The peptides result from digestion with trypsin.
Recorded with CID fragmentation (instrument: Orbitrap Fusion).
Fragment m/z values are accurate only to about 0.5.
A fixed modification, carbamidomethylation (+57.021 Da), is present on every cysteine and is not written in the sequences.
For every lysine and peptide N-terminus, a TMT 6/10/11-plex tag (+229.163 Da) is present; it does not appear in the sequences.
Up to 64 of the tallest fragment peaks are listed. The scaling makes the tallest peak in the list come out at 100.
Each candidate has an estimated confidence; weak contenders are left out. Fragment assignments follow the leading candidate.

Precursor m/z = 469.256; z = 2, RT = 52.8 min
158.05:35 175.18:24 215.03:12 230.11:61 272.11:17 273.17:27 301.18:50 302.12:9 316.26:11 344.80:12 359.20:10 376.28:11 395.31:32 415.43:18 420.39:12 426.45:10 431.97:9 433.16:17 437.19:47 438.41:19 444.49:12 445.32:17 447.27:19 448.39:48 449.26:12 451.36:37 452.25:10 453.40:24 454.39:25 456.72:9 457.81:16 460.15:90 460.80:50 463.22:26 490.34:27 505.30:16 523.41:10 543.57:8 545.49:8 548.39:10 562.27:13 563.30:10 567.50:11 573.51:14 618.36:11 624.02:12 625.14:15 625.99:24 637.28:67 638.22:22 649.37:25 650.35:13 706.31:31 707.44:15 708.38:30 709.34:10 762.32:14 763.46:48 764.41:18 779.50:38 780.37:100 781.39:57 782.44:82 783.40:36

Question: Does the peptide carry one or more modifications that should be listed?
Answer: No modification to report.

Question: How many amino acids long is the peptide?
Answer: Its length is 8 residues.

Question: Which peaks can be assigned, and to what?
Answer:
175.18	y1 +R
376.28	y4 +SGG
433.16	y5 +G
490.34	y6 +G
637.28	y7 +F
301.18	b1 +A
448.39	b2 +F
505.30	b3 +G
562.27	b4 +G
649.37	b5 +S
706.31	b6 +G
763.46	b7 +G
273.17	a1
420.39	a2
460.15	precursor-H2O 2+
449.26	b2 isotope
638.22	y7 isotope
650.35	b5 isotope
707.44	b6 isotope
764.41	b7 isotope

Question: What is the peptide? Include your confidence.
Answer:
#1 AFGGSGGR, probability 0.99